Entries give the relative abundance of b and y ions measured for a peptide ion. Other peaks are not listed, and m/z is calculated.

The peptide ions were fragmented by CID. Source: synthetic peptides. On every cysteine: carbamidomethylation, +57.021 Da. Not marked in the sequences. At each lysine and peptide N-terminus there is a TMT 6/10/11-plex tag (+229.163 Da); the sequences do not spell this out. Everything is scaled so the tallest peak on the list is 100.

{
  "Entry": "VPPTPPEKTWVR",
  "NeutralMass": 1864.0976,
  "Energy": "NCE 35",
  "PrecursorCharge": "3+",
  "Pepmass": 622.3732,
  "data": [[230.637, 15, "y3^2"], [329.239, 17, "b1"], [459.790, 4, "y5^2"], [460.267, 2, "y3"], [524.311, 2, "y6^2"], [561.314, 1, "y4"], [572.837, 3, "y7^2"], [671.888, 6, "y9^2"], [703.426, 1, "b9^2"], [720.414, 8, "y10^2"], [721.445, 1, "b5"], [768.940, 100, "y11^2"], [796.466, 2, "b10^2"], [818.497, 3, "b6"], [846.000, 3, "b11^2"], [1144.668, 1, "y7"], [1241.720, 3, "y8"]]
}

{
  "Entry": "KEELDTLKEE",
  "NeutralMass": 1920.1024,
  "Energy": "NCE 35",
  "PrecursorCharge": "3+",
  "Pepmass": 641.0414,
  "data": [[294.218, 1, "b1^2"], [358.739, 11, "b2^2"], [423.260, 24, "b3^2"], [479.802, 7, "b4^2"], [537.316, 100, "b5^2"], [538.805, 7, "y7^2"], [587.428, 11, "b1"], [634.361, 6, "y3"], [644.382, 1, "b7^2"], [747.445, 7, "y4"], [823.011, 2, "b8^2"], [845.513, 2, "b3"], [848.493, 36, "y5"], [963.520, 7, "y6"], [1073.624, 4, "b5"], [1076.604, 6, "y7"], [1205.646, 2, "y8"], [1334.689, 2, "y9"]]
}

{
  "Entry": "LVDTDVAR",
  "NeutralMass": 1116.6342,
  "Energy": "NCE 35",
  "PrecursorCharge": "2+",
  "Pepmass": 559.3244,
  "data": [[175.119, 14, "y1"], [246.156, 4, "y2"], [343.254, 19, "b1"], [345.224, 83, "y3"], [442.323, 16, "b2"], [460.251, 3, "y4"], [561.299, 1, "y5"], [658.397, 3, "b4"], [676.326, 8, "y6"], [773.424, 100, "b5"], [775.394, 18, "y7"], [872.493, 16, "b6"], [943.530, 18, "b7"]]
}

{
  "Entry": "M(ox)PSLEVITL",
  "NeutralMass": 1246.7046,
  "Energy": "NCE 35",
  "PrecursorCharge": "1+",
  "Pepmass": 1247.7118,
  "data": [[377.206, 5, "b1"], [561.290, 2, "b3"], [674.374, 6, "b4"], [803.417, 32, "b5"], [871.513, 17, "y8"], [902.485, 59, "b6"], [1015.570, 100, "b7"], [1116.617, 45, "b8"]]
}